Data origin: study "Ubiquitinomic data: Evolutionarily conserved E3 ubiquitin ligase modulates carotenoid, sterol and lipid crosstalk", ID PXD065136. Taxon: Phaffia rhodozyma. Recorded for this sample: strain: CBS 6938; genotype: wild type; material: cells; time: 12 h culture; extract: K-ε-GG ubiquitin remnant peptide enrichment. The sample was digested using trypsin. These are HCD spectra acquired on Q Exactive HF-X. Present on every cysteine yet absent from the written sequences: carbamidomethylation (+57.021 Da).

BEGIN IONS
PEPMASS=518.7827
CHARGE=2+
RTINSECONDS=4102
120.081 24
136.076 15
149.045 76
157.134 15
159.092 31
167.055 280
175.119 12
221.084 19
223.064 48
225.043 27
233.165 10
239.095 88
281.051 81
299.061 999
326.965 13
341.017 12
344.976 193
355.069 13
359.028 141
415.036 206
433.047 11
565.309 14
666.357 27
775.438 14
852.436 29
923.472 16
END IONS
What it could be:
1) IAWTQVYR, 90%
Mass error: +0.7 ppm; Explained intensity: 7%; Backbone bonds with an ion: 5 of 7; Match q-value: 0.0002; Protein match: Ribosome biogenesis protein RLP24 (A0A0F7SGX5); Position in protein: 49-56; Protein's organism: Phaffia rhodozyma; Stretches of unproven order: Q5-Y7
Assigned peaks: 175.119 y1, 565.309 y4, 666.357 y5, 852.436 y6, 923.472 y7, 157.134 a2, 136.076 imm Y, 159.092 imm W